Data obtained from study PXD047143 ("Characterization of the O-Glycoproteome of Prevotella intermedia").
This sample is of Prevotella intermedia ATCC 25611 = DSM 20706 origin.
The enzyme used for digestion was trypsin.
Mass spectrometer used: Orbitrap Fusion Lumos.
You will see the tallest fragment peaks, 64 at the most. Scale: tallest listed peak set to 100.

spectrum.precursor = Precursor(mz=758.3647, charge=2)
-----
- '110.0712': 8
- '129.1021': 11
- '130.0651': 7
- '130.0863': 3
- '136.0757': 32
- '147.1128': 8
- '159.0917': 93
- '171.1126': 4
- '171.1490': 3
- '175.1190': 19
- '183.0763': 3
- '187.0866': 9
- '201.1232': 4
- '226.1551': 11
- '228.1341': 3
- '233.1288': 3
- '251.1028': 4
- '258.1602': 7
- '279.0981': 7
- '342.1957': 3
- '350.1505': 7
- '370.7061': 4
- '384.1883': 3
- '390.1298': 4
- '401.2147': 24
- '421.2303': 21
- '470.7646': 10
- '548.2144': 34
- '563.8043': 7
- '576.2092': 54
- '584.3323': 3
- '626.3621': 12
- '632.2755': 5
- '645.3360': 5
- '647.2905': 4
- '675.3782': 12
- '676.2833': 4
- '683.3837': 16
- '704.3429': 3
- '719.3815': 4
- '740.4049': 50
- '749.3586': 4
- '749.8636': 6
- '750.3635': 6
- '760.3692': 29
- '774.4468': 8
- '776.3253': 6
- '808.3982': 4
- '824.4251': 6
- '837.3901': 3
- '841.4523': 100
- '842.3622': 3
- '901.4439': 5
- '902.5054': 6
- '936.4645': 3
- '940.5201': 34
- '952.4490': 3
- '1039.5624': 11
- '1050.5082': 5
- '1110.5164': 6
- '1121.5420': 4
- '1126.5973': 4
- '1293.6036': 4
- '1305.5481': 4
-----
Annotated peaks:
136.08: imm. Y
159.09: imm. W
175.12: y1
201.12: internal-VT
226.16: internal-PK
251.10: internal-DY-CO
279.10: internal-DY
342.20: y6++
350.15: internal-YW
370.71: y7++
384.19: y3-NH3
390.13: b3
401.21: y3
421.23: y8++
470.76: y9++
548.21: a4
563.80: y10++
576.21: b4
626.36: y5
645.34: y11++
683.38: y6
740.40: y7
749.36: precursor-H2O++
749.86: precursor-H2O++ isotope
750.36: precursor-H2O++ 2nd isotope
776.33: b6
824.43: y8-NH3
841.45: y8
940.52: y9
1126.60: y10
Top candidate: [Gln->pyro-Glu]-QDYWVTGGPKPER
Est. probability: 0.99
Next best: none found
Modified residues: cyclisation to pyroglutamate on the N-terminus; Elemental formula: C69H98N18O21; Backbone bonds with an ion: 9 of 12; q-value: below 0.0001